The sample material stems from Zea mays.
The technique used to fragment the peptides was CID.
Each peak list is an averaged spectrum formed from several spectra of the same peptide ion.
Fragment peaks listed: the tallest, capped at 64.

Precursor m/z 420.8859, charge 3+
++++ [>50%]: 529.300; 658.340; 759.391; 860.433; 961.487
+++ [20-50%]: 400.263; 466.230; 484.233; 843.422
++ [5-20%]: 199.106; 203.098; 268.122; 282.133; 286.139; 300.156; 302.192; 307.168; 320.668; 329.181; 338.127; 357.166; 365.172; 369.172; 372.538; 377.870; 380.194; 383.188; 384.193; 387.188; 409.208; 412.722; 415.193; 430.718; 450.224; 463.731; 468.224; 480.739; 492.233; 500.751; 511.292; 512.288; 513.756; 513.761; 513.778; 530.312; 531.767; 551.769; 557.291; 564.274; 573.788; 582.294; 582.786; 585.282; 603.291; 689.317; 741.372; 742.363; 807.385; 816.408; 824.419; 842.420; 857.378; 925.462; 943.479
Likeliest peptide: PTTTTTEEKPR (99%)
Calculated monoisotopic mass: 1259.6357 Da; Matched intensity: 68%; Bond coverage: 8 of 10; Stretches of unproven order: K9-R11
Annotated peaks: 400.263 -> y3 +KPR | 529.300 -> y4 +E | 658.340 -> y5 +E | 759.391 -> y6 +T | 380.194 -> y6++ | 860.433 -> y7 +T | 430.718 -> y7++ | 961.487 -> y8 +T | 531.767 -> y9++ +T | 582.294 -> y10++ +T | 199.106 -> b2 +PT | 300.156 -> b3 +T | 603.291 -> b6 +TTT | 511.292 -> y4-H2O | 512.288 -> y4-NH3 | 320.668 -> y5-H2O++ | 741.372 -> y6-H2O | 742.363 -> y6-NH3 | 842.420 -> y7-H2O | 843.422 -> y7-NH3 | 943.479 -> y8-H2O | 573.788 -> y10-NH3++ | 282.133 -> b3-H2O | 383.188 -> b4-H2O | 484.233 -> b5-H2O | 585.282 -> b6-H2O | 203.098 -> internal TT | 369.172 -> internal EEK-H2O | 387.188 -> internal EEK | 530.312 -> y4 M+1